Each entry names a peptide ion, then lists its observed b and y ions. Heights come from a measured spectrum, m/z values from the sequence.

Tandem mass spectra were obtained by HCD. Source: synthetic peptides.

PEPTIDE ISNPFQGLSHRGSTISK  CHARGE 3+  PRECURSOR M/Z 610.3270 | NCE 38
147.11 (rel. int. 0.62) <y1>,
201.12 (rel. int. 0.71) <b2>,
234.14 (rel. int. 0.83) <y2>,
347.23 (rel. int. 0.08) <y3>,
543.31 (rel. int. 0.09) <y10^2>,
571.82 (rel. int. 0.48) <y11^2>,
592.33 (rel. int. 0.09) <y6>,
619.33 (rel. int. 0.17) <b11^2>,
635.85 (rel. int. 0.42) <y12^2>,
709.38 (rel. int. 0.41) <y13^2>,
748.43 (rel. int. 0.18) <y7>,
757.91 (rel. int. 1.00) <y14^2>,
858.44 (rel. int. 0.08) <y16^2>,
885.49 (rel. int. 0.24) <y8>,
972.52 (rel. int. 0.50) <y9>,
1085.61 (rel. int. 0.15) <y10>,
1142.63 (rel. int. 0.90) <y11>,
1270.69 (rel. int. 0.35) <y12>,
1417.75 (rel. int. 0.07) <y13>

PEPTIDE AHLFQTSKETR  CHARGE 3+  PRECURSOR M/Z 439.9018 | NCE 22
175.12 (rel. int. 0.03) <y1>,
209.10 (rel. int. 0.36) <b2>,
267.16 (rel. int. 0.01) <y4^2>,
276.17 (rel. int. 0.10) <y2>,
299.16 (rel. int. 0.01) <b5^2>,
310.67 (rel. int. 0.02) <y5^2>,
322.19 (rel. int. 0.08) <b3>,
361.20 (rel. int. 0.01) <y6^2>,
405.21 (rel. int. 0.08) <y3>,
425.22 (rel. int. 0.06) <y7^2>,
469.26 (rel. int. 0.02) <b4>,
498.76 (rel. int. 0.26) <y8^2>,
521.77 (rel. int. 0.07) <b9^2>,
533.30 (rel. int. 0.05) <y4>,
555.30 (rel. int. 1.00) <y9^2>,
572.29 (rel. int. 0.02) <b10^2>,
597.31 (rel. int. 0.03) <b5>,
620.34 (rel. int. 0.04) <y5>,
623.83 (rel. int. 0.02) <y10^2>,
698.36 (rel. int. 0.02) <b6>,
721.38 (rel. int. 0.04) <y6>,
785.39 (rel. int. 0.01) <b7>,
849.44 (rel. int. 0.02) <y7>

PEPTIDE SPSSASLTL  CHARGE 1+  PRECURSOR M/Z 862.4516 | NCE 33
132.10 (rel. int. 0.06) <y1>,
185.09 (rel. int. 1.00) <b2>,
233.15 (rel. int. 0.35) <y2>,
272.12 (rel. int. 0.83) <b3>,
359.16 (rel. int. 0.48) <b4>,
430.19 (rel. int. 0.93) <b5>,
504.30 (rel. int. 0.05) <y5>,
517.23 (rel. int. 0.43) <b6>,
630.31 (rel. int. 0.29) <b7>,
731.36 (rel. int. 0.17) <b8>,
775.42 (rel. int. 0.21) <y8>

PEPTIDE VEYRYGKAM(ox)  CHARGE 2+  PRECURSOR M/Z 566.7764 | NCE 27
166.05 (rel. int. 0.89) <y1>,
229.12 (rel. int. 0.29) <b2>,
237.09 (rel. int. 0.48) <y2>,
365.19 (rel. int. 0.03) <y3>,
422.21 (rel. int. 0.05) <y4>,
448.73 (rel. int. 0.12) <b7^2>,
452.72 (rel. int. 1.00) <y7^2>,
484.25 (rel. int. 0.51) <b8^2>,
517.24 (rel. int. 0.30) <y8^2>,
548.28 (rel. int. 0.11) <b4>,
585.27 (rel. int. 0.10) <y5>,
711.35 (rel. int. 0.05) <b5>,
741.37 (rel. int. 0.05) <y6>,
768.37 (rel. int. 0.11) <b6>,
896.46 (rel. int. 0.73) <b7>,
904.43 (rel. int. 0.31) <y7>,
967.50 (rel. int. 0.48) <b8>,
1033.48 (rel. int. 0.13) <y8>

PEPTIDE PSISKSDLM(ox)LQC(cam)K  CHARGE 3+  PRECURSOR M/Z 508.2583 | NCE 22
147.11 (rel. int. 0.04) <y1>,
185.09 (rel. int. 0.19) <b2>,
298.18 (rel. int. 0.03) <b3>,
307.14 (rel. int. 0.06) <y2>,
358.18 (rel. int. 0.09) <b7^2>,
385.21 (rel. int. 0.02) <b4>,
404.71 (rel. int. 0.04) <y6^2>,
414.73 (rel. int. 0.04) <b8^2>,
435.20 (rel. int. 0.04) <y3>,
462.22 (rel. int. 0.04) <y7^2>,
488.24 (rel. int. 0.08) <b9^2>,
505.74 (rel. int. 0.03) <y8^2>,
513.30 (rel. int. 0.02) <b5>,
544.79 (rel. int. 0.04) <b10^2>,
548.29 (rel. int. 0.11) <y4>,
569.78 (rel. int. 0.04) <y9^2>,
608.82 (rel. int. 0.04) <b11^2>,
613.30 (rel. int. 0.28) <y10^2>,
669.84 (rel. int. 0.58) <y11^2>,
688.83 (rel. int. 0.02) <b12^2>,
713.36 (rel. int. 1.00) <y12^2>,
715.36 (rel. int. 0.04) <b7>,
808.41 (rel. int. 0.07) <y6>,
828.45 (rel. int. 0.01) <b8>,
923.43 (rel. int. 0.02) <y7>,
1010.46 (rel. int. 0.03) <y8>

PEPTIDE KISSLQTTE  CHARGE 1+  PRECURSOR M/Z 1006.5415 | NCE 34
148.06 (rel. int. 0.14) <y1>,
242.19 (rel. int. 0.23) <b2>,
249.11 (rel. int. 0.26) <y2>,
329.22 (rel. int. 0.35) <b3>,
350.16 (rel. int. 0.19) <y3>,
478.21 (rel. int. 0.26) <y4>,
529.33 (rel. int. 1.00) <b5>,
591.30 (rel. int. 0.06) <y5>,
657.39 (rel. int. 0.98) <b6>,
758.44 (rel. int. 0.56) <b7>,
765.36 (rel. int. 0.10) <y7>,
859.49 (rel. int. 0.33) <b8>

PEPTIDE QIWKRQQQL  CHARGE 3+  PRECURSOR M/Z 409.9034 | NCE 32
132.10 (rel. int. 0.71) <y1>,
242.15 (rel. int. 0.26) <b2>,
356.72 (rel. int. 0.15) <b5^2>,
400.74 (rel. int. 0.06) <y6^2>,
420.75 (rel. int. 0.55) <b6^2>,
428.23 (rel. int. 0.08) <b3>,
484.77 (rel. int. 1.00) <b7^2>,
493.78 (rel. int. 0.25) <y7^2>,
548.80 (rel. int. 0.08) <b8^2>,
550.32 (rel. int. 0.05) <y8^2>,
672.38 (rel. int. 0.15) <y5>,
800.47 (rel. int. 0.19) <y6>,
840.48 (rel. int. 0.05) <b6>,
986.55 (rel. int. 0.08) <y7>